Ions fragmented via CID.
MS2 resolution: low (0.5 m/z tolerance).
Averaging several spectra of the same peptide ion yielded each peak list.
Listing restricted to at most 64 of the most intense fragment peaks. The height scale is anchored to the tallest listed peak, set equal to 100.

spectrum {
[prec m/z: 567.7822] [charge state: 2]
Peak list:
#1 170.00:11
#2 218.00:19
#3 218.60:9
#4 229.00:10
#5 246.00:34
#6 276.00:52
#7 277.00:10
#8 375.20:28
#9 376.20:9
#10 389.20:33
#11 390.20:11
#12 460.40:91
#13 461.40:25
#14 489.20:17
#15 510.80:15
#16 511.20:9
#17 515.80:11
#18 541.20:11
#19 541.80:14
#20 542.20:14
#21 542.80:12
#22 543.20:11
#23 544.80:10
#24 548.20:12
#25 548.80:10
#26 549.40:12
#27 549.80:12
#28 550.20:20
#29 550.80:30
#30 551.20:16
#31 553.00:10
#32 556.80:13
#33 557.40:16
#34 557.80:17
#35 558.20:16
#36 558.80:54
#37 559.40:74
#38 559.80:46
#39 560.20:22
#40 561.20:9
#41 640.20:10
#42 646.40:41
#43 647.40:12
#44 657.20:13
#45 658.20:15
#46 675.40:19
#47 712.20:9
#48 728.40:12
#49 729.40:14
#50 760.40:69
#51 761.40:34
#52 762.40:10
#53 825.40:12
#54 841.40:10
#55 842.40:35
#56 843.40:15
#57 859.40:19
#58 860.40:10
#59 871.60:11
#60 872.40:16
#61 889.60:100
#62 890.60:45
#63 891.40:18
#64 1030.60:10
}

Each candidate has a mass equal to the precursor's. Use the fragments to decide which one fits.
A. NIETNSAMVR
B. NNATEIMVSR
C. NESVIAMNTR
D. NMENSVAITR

Answer: D

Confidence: 99%
Ion assignments:
| m/z | ion |
|---|---|
| 218.00 | a2 |
| 229.00 | b2-NH3 |
| 246.00 | b2 |
| 276.00 | y2 |
| 375.20 | b3 |
| 376.20 | b3+i |
| 389.20 | y3 |
| 390.20 | y3+i |
| 460.40 | y4 |
| 461.40 | y4+i |
| 489.20 | b4 |
| 510.80 | y9²⁺ |
| 558.80 | precursor-H2O²⁺ |
| 559.40 | y5 |
| 646.40 | y6 |
| 647.40 | y6+i |
| 657.20 | b6-H2O |
| 658.20 | b6-NH3 |
| 675.40 | b6 |
| 728.40 | b7-H2O |
| 729.40 | b7-NH3 |
| 760.40 | y7 |
| 761.40 | y7+i |
| 841.40 | b8-H2O |
| 842.40 | b8-NH3 |
| 843.40 | b8-NH3+i |
| 859.40 | b8 |
| 860.40 | b8+i |
| 889.60 | y8 |
| 890.60 | y8+i |